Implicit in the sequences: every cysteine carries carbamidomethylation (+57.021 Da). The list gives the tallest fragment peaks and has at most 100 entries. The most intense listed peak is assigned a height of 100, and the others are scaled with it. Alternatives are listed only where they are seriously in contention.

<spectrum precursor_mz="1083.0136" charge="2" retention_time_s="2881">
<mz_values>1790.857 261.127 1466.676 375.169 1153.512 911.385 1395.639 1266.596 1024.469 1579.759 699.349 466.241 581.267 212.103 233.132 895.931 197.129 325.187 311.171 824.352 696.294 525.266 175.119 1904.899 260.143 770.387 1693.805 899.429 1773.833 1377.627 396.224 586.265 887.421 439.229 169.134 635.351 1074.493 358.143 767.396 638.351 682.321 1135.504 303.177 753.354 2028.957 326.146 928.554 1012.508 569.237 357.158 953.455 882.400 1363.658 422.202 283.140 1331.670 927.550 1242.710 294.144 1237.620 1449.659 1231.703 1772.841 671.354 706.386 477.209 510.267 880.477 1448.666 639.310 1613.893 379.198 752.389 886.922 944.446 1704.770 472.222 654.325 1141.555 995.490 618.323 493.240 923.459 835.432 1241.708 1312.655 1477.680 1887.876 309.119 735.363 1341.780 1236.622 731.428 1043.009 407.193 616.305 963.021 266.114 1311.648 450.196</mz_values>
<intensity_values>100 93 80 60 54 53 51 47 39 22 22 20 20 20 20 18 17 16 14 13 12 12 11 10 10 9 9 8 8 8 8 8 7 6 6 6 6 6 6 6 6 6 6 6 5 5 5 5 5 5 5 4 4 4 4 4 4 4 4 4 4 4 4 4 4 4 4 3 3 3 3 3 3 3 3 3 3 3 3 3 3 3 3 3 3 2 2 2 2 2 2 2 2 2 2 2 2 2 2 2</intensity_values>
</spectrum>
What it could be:
* M[+15.9949]LNPNLAEIELSQDDYQR | 0.99
Modified residues: oxidation on M1; Formula: C91H145N25O34S; Theoretical neutral mass: 2164.0106 Da; Explained intensity: 88%; Cleavages seen: 16 of 17; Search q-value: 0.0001; Stretches of unproven order: M1-L2
Annotation:
mz,ion
175.12,y1
303.18,y2
466.24,y3
581.27,y4
696.29,y5
824.35,y6
911.39,y7
1024.47,y8
1153.51,y9
1266.60,y10
1395.64,y11
1466.68,y12
1579.76,y13
1693.81,y14
1790.86,y15
895.93,y15++
1904.90,y16
261.13,b2
375.17,b3
472.22,b4
586.27,b5
699.35,b6
770.39,b7
899.43,b8
1012.51,b9
1141.56,b10
1135.50,y9-H2O
1377.63,y11-H2O
1448.67,y12-H2O
1449.66,y12-NH3
1772.84,y15-H2O
1773.83,y15-NH3
886.92,y15-H2O++
887.42,y15-NH3++
1887.88,y16-NH3
944.45,y16-NH3++
197.13,b2-CH4SO
311.17,b3-CH4SO
357.16,b3-H2O
358.14,b3-NH3
569.24,b5-NH3
635.35,b6-CH4SO
682.32,b6-NH3
706.39,b7-CH4SO
753.35,b7-NH3
835.43,b8-CH4SO
882.40,b8-NH3
995.49,b9-NH3
1236.62,b11-H2O
1237.62,b11-NH3
233.13,a2
671.35,a6
1074.49,precursor-NH3++
212.10,internal NP
325.19,internal LNP
326.15,internal NPN
396.22,internal PNLA
439.23,internal LNPN
525.27,internal PNLAE
638.35,internal PNLAEI

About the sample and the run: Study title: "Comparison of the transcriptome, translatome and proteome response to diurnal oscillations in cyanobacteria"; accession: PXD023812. Sampled organism(s): Synechocystis sp. PCC 6803 substr. GT-I. Experimental condition: strain: PCC 6803 substrain GT-I; material: cells; medium: BG-11; setting: turbidostat photobioreactor, artificial day-night light regime, 7% CO2. Digestion: trypsin. Run on Q Exactive HF, fragmented with HCD.